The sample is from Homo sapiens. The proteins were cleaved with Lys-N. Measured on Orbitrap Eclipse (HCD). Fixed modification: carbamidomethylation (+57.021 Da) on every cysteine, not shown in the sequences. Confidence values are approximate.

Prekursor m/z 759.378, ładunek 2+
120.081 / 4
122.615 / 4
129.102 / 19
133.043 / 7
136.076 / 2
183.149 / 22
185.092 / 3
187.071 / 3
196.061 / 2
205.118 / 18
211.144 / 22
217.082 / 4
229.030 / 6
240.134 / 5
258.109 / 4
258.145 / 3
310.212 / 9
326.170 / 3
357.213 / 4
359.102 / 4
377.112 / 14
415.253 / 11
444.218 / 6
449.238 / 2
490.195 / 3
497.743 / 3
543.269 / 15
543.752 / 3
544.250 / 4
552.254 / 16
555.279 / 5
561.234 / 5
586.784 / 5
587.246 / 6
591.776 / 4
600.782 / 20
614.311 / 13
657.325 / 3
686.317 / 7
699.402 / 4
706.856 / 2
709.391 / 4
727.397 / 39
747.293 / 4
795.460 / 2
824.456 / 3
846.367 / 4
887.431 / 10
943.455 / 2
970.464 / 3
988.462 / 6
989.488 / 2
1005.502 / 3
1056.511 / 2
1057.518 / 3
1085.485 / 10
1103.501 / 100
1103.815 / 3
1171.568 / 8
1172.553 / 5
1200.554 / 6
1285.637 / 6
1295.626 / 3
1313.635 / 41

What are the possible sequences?
KEVGEAICTDPLVS (99%)

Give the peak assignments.
C(cam) immonium at 133.043; int(PL-CO) at 183.149; int(GE) at 187.071; y2 at 205.118; int(PL) at 211.144; int(TD) at 217.082; b2-H2O at 240.134; int(GEA) at 258.109; b2 at 258.145; int(PLV) at 310.212; int(DPL) at 326.170; b3 at 357.213; int(CTD-H2O) at 359.102; int(CTD) at 377.112; y4 at 415.253; b8++ at 444.218; int(ICTD) at 490.195; b5 at 543.269; b10++ at 552.254; b11-H2O++ at 591.776; b11++ at 600.782; b6 at 614.311; b12++ at 657.325; a7 at 699.402; b13++ at 706.856; b7-H2O at 709.391; b7 at 727.397; b8 at 887.431; b9-H2O at 970.464; b9 at 988.462; b10-H2O at 1085.485; b10 at 1103.501; a11 at 1172.553; b11 at 1200.554; a12 at 1285.637; b12-H2O at 1295.626; b12 at 1313.635

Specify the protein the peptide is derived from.
Succinate-semialdehyde dehydrogenase, mitochondrial (ALDH5A1, P51649), residues 265 to 278.

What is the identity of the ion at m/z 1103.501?
mz=1103.501; ion=b10; description=the first 10 residues (KEVGEAICTD), charge 1+

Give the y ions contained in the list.
y2 and y4.